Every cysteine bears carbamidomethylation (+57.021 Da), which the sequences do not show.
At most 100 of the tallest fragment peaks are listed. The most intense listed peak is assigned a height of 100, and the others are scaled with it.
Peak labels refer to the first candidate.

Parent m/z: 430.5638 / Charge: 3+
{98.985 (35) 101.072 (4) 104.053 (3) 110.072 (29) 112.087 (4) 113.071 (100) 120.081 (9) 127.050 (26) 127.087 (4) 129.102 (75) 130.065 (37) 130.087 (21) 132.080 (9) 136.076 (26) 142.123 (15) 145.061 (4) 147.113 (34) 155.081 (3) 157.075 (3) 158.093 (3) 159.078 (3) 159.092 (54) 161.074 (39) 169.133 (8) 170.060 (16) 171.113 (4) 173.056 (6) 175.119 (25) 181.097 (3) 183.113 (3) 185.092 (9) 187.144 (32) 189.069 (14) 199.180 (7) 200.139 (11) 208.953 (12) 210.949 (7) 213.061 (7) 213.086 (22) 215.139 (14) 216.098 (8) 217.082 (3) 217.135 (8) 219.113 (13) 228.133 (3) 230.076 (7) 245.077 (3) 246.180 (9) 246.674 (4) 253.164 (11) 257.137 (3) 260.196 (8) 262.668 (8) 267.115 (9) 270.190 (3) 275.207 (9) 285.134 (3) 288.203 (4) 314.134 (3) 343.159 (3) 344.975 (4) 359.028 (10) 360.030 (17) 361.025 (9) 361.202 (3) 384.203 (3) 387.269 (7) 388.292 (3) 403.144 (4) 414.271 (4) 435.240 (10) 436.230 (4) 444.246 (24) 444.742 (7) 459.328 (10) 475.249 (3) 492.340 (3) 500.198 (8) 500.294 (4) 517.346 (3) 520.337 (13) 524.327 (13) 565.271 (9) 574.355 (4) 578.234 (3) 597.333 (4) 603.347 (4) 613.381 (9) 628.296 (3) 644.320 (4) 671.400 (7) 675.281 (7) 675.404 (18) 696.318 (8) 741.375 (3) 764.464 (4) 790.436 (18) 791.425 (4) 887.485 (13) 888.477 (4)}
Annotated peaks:
  104.053 Imm-M
  129.102 y1-H2O+
  130.087 y1-NH3+
  147.113 y1+
  161.074 a2+
  189.069 b2+
  260.196 y2+
  388.292 y3+
  435.240 y8-H2O++
  444.246 y8++
  459.328 y4+
  574.355 y5+
  675.404 y6+
  790.436 y7+
  887.485 y8+
Match: GMITPDTDAKLK - 99%
Backbone bonds with an ion: 9 of 11
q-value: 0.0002
Protein match: ATP synthase alpha subunit C-terminal domain-containing protein (DPMN_112918, A0A9D4KHR7)
Location: 52-63

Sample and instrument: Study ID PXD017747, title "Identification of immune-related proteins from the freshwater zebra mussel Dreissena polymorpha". Source organism: Dreissena polymorpha. Digestion of the proteins employed trypsin. Note that the instrument was Q Exactive HF.